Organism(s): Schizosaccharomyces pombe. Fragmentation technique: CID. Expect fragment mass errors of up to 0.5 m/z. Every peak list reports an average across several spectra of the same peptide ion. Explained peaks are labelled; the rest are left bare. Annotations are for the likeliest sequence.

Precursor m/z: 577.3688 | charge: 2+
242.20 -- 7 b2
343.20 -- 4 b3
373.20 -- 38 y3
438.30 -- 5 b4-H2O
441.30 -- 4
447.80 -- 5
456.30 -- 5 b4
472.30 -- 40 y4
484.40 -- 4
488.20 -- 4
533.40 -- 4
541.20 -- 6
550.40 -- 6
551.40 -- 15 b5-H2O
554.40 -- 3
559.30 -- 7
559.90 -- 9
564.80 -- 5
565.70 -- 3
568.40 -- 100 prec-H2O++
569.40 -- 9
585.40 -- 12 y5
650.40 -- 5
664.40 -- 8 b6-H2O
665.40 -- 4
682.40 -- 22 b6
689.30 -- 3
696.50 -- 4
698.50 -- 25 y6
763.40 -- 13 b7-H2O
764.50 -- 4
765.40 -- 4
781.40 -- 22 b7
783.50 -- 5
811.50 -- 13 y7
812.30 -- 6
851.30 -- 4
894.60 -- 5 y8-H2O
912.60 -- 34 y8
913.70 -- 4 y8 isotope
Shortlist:
#1 IQTLILVPTR: 99%
Modifications: none
Monoisotopic mass: 1152.7230 Da
Share of listed intensity explained: 78%
Bonds covered: 6 of 9
Source protein: Putative ATP-dependent RNA helicase ste13 (ste13, Q09181)
Residues: 113-122